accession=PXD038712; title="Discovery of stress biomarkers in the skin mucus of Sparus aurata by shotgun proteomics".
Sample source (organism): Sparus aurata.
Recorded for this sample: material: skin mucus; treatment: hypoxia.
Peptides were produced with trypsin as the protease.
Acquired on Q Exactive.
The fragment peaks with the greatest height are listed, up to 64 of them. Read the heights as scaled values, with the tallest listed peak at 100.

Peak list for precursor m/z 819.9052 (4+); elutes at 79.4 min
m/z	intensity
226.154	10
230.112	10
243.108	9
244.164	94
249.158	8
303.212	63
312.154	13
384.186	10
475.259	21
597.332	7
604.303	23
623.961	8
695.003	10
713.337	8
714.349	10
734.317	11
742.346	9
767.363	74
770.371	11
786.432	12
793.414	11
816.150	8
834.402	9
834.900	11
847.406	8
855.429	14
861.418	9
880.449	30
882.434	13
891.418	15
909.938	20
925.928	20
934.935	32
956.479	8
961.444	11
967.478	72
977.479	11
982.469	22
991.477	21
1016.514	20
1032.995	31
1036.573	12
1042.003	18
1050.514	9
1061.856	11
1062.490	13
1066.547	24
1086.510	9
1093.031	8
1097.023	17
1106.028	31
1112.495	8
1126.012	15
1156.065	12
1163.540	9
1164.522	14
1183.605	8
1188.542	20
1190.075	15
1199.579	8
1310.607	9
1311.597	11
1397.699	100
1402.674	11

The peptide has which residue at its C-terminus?
R = arginine.

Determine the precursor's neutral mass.
Applying (m/z − 1.00728) × 4 yields 3275.592 Da.

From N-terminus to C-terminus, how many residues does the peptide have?
Its length is 29 residues.

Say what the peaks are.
{"303.21": "y2+", "475.26": "y4+", "604.30": "y5+", "767.36": "y6+", "384.19": "y6++", "880.45": "y7+", "967.48": "y8+", "1066.55": "y9+", "1188.54": "b11+", "1402.67": "b13+", "770.37": "b14++", "834.40": "b15++", "891.42": "b16++", "934.94": "b17++", "991.48": "b18++", "1042.00": "b19++", "695.00": "b19+++", "1106.03": "b20++", "925.93": "b17-H2O++", "982.47": "b18-H2O++", "1033.00": "b19-H2O++", "1097.02": "b20-H2O++", "1190.08": "b22-H2O++", "230.11": "int. TQ", "243.11": "int. QN", "834.90": "b15++ M+1"}

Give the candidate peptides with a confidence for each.
ATTEDRNTALDTLHQNSITQVSIYEGDKR (99%)

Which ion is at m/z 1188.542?
m/z 1188.542 corresponds to b11+, i.e. the first 11 residues (ATTEDRNTALD), charge 1+.

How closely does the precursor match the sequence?
Calculated m/z: 819.9077; error: -3.1 ppm.

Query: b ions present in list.
b11, b13, b14, b15, b16, b17, b18, b19 and b20.